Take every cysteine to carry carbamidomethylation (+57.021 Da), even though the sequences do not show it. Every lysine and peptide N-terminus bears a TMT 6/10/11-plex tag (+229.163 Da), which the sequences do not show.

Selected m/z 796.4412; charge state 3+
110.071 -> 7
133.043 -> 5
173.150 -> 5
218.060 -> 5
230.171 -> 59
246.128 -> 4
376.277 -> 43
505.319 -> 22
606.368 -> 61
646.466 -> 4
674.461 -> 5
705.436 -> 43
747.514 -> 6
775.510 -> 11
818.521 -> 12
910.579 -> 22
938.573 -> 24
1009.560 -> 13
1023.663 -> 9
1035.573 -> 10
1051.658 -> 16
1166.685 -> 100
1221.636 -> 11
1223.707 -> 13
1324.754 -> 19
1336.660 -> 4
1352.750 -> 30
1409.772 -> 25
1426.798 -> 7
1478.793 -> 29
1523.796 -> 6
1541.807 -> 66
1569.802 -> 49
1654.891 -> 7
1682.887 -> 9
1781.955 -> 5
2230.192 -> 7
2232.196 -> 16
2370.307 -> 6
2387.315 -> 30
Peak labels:
133.043 → Imm-C(cam)
218.060 → int(GC)
230.171 → cleaved tag
376.277 → y1
505.319 → y2
606.368 → y3
646.466 → a2
674.461 → b2
705.436 → y4
747.514 → a3
775.510 → b3
818.521 → y5
910.579 → a4
938.573 → b4
1023.663 → a5
1035.573 → y7
1051.658 → b5
1166.685 → b6
1221.636 → y9
1223.707 → b7
1324.754 → a8
1336.660 → y10
1352.750 → b8
1409.772 → b9
1541.807 → a10
1569.802 → b10
1654.891 → a11
1682.887 → b11
1781.955 → b12
2387.315 → precursor
Rank 1: SKTYLDGEGCIVTEK (99%)
PTMs: only the fixed ones | Molecular formula: C96[13C]12H178N21[15N]3O33S | Theoretical neutral mass: 2386.3022 Da | Precursor mass error: -0.2 ppm | Matched intensity: 88% | Source protein: DNA polymerase delta subunit 3 (POLD3, Q15054) | Protein's organism: Homo sapiens | Measured neutral mass: 2386.302 Da

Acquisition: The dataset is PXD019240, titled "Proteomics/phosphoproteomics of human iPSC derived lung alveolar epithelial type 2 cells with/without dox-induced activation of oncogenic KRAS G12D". Sampled organism(s): Homo sapiens. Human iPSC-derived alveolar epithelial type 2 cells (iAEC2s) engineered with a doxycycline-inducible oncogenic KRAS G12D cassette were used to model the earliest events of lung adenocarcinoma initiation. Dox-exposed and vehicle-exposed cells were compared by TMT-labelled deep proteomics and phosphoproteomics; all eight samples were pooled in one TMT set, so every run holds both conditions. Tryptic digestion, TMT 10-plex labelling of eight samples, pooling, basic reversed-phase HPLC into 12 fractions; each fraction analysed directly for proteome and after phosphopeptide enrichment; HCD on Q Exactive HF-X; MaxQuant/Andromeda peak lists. Proteins were cut into peptides with trypsin. MS used: Q Exactive HF-X. Note that fragments of known charge are reported as if singly charged.